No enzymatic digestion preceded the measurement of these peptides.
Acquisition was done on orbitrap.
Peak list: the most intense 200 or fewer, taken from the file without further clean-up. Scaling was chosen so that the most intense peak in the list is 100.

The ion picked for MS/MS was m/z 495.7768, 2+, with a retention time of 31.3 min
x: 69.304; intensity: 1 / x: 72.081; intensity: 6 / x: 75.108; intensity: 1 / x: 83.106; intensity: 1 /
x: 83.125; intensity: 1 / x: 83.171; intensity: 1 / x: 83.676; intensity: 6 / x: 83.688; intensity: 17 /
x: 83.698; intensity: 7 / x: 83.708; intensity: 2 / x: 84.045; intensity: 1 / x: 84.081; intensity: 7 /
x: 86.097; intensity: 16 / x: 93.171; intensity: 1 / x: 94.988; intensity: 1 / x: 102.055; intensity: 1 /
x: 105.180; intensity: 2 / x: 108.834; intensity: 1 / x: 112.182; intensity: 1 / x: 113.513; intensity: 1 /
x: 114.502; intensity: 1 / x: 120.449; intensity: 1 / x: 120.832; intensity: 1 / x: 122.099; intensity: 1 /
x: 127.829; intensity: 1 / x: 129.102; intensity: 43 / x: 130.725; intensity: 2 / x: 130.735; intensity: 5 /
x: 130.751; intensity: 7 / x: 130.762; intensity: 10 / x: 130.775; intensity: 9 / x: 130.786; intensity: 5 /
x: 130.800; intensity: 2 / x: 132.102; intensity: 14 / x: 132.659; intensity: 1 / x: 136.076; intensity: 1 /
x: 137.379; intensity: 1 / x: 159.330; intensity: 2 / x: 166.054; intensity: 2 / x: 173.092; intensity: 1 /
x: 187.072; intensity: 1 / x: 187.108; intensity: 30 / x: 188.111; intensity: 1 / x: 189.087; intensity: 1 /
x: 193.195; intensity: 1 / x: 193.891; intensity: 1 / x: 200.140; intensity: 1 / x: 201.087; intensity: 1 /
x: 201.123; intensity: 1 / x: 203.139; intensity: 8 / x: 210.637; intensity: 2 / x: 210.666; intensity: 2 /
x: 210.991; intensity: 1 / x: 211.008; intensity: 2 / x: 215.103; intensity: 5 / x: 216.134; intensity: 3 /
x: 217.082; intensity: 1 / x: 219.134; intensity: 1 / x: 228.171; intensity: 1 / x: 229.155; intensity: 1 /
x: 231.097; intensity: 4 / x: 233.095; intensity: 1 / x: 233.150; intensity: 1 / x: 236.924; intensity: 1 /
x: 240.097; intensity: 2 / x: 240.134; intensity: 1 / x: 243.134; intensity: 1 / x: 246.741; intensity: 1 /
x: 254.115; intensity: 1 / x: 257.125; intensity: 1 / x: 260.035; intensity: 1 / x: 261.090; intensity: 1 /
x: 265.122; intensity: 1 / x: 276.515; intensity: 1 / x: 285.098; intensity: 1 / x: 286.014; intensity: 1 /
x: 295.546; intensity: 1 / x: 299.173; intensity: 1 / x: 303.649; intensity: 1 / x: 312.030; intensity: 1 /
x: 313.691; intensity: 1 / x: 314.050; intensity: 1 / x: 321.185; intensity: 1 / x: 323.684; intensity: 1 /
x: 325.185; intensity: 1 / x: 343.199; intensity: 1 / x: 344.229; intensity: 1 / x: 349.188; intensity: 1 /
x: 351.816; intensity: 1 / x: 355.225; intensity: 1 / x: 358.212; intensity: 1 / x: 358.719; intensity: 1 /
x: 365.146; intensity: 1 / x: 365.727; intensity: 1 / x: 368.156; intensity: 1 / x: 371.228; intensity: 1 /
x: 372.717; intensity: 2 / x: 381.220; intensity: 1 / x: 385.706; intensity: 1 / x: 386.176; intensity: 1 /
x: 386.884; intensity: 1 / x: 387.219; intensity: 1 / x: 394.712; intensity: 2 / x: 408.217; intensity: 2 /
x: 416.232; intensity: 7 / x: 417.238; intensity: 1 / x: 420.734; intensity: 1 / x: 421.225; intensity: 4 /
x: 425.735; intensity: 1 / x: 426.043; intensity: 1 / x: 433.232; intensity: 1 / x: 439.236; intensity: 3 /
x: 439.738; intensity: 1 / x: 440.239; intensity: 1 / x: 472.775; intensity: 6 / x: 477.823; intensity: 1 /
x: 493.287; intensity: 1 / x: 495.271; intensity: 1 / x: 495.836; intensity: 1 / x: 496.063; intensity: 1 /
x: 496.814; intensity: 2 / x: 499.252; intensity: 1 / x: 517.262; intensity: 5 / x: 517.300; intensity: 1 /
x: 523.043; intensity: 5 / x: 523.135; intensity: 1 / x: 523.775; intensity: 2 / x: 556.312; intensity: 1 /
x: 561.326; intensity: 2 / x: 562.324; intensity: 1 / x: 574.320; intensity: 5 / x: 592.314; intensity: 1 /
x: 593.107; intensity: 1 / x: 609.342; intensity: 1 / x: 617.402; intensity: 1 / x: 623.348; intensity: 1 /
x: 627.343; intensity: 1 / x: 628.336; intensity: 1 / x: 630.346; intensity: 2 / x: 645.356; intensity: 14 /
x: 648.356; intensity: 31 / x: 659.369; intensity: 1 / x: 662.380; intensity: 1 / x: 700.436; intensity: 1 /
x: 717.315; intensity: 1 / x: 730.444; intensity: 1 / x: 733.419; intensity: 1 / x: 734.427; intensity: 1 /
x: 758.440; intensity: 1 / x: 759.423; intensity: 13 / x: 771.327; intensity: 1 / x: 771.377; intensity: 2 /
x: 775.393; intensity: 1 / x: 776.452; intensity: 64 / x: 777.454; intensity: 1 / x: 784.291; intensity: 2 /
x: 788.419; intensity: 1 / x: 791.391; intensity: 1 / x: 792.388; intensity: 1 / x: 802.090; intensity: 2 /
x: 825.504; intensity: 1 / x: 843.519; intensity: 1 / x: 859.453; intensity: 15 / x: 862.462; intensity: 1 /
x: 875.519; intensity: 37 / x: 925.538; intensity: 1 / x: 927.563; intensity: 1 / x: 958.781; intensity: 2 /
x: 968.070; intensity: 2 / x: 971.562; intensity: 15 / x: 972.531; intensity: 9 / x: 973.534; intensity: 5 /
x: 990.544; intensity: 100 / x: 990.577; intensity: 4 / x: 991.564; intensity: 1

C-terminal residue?
L/I, leucine or isoleucine.

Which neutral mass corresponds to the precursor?
Computed: 989.539 Da. Method: (m/z − 1.00728) × 2.

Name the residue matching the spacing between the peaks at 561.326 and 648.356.
Gap 87.030: serine (S), residue mass 87.032.

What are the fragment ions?
990.544: precursor | 776.452: y7 | 875.519: y8 | 648.356: y6 | 187.108: a2 | 86.097: imm(L/I) | 859.453: b8 | 132.102: y1 | 759.423: y7-NH3 | 203.139: y2 | 84.081: imm(K-NH3) | 72.081: imm(V) | 215.103: b2 | 231.097: internal TE | 421.225: b8-H2O^2 | 216.134: internal KS | 561.326: y5 | 630.346: y6-H2O | 394.712: b7^2 | 325.185: b3-H2O | 102.055: imm(E) | 385.706: b7-H2O^2 | 188.111: a2 M+1 | 84.045: imm(E-H2O) | 228.171: internal VK | 433.232: y4 | 777.454: y7 M+1 | 201.087: internal EA | 173.092: internal EA-CO | 788.419: b7 | 758.440: y7-H2O | 343.199: b3 | 659.369: b6 | 344.229: internal KSK | 321.185: b6-H2O^2

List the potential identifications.
DVKSKTEAL (confidence 0.99)